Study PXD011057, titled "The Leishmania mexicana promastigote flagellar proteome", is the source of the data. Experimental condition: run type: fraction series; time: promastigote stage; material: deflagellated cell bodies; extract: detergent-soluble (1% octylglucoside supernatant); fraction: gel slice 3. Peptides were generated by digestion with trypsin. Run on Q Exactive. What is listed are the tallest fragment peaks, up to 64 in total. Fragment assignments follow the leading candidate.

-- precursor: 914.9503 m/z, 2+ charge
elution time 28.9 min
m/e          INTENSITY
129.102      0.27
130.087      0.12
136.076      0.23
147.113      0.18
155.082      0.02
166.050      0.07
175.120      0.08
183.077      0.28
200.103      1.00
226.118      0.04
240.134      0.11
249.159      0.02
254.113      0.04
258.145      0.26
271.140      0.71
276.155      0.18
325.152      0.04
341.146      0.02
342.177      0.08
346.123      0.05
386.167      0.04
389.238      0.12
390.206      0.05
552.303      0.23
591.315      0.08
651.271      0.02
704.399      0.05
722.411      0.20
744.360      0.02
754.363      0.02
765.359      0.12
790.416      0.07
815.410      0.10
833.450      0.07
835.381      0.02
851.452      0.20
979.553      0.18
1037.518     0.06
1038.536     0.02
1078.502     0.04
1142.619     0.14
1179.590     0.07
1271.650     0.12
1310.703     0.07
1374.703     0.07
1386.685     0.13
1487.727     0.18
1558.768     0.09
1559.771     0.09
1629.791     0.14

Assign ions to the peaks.
y1 +K 147.113
y2 +E 276.155
y3 +L 389.238
y4 +Y 552.303
y6 +GI 722.411
y7 +E 851.452
y8 +K 979.553
y9 +Y 1142.619
y10 +E 1271.650
y11 +D 1386.685
y12 +T 1487.727
y12²⁺ 744.360
y13 +A 1558.768
y14 +A 1629.791
y14²⁺ 815.410
b2 +AQ 200.103
b3 +A 271.140
b4 +A 342.177
y1-H2O 129.102
y1-NH3 130.087
y2-H2O 258.145
y6-H2O 704.399
y7-H2O 833.450
b2-NH3 183.077
b3-NH3 254.113
b4-NH3 325.152
int(TDE) 346.123
imm Y 136.076
y13+i 1559.771

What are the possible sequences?
AQAATDEYKEGIYLEK
ID confidence: secure, 99%
Lower-ranked matches: none

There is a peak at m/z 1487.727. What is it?
The m/z 1487.727 peak is y12, meaning the last 12 residues (TDEYKEGIYLEK), charge 1+.

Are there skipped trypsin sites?
The peptide has 1, after K9.

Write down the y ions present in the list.
y1, y2, y3, y4, y6, y7, y8, y9, y10, y11, y12, y13 and y14.

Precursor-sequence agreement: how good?
The computed m/z is 914.9518; the error is therefore -1.6 ppm.